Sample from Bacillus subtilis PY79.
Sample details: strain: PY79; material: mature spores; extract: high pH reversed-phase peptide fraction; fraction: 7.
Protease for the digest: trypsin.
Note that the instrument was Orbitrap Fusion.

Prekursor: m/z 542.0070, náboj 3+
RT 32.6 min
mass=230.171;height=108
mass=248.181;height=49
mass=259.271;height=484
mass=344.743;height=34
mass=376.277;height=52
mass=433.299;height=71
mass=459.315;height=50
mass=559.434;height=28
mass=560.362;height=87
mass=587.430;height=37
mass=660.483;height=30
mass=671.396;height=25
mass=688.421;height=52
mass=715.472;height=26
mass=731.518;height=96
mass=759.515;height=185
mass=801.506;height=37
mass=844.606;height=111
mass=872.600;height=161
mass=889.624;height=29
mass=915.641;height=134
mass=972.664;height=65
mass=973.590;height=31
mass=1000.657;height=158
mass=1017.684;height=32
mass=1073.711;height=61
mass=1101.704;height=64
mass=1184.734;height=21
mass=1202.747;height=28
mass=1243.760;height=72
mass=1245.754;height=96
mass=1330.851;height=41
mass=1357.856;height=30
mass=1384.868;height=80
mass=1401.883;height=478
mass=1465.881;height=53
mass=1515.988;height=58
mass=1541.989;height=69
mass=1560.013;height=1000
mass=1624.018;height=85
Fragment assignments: {"376.277": "y1 +K[+229.1629]", "587.430": "b1 +[+229.1629]-K[+229.1629]", "344.743": "b2 2+ +T", "759.515": "b3 +A", "872.600": "b4 +L", "1000.657": "b5 +Q", "1101.704": "b6 +T", "459.315": "y2-CH4SO", "560.362": "y3-CH4SO", "688.421": "y4-CH4SO", "801.506": "y5-CH4SO", "973.590": "y7-CH4SO", "559.434": "a1", "660.483": "a2", "731.518": "a3", "844.606": "a4", "972.664": "a5", "1073.711": "a6", "1624.018": "parent", "230.171": "intact tag"}
Match: [+229.1629]-K[+229.1629]TALQTM[+15.9949]K[+229.1629]
Probability: 99%
Modifications: a TMT 6/10/11-plex tag on the N-terminus, a TMT 6/10/11-plex tag on K1, oxidation on M7 and a TMT 6/10/11-plex tag on K8 | Theoretical neutral mass: 1622.9998 Da | Precursor error: -0.4 ppm | Intensity explained: 35% | Bonds covered: 7 of 7 | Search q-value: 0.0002 | From protein: Minor cardiolipin synthase ClsB (clsB, P45865) | Protein positions: 113-120 | Residues the ladder does not order: none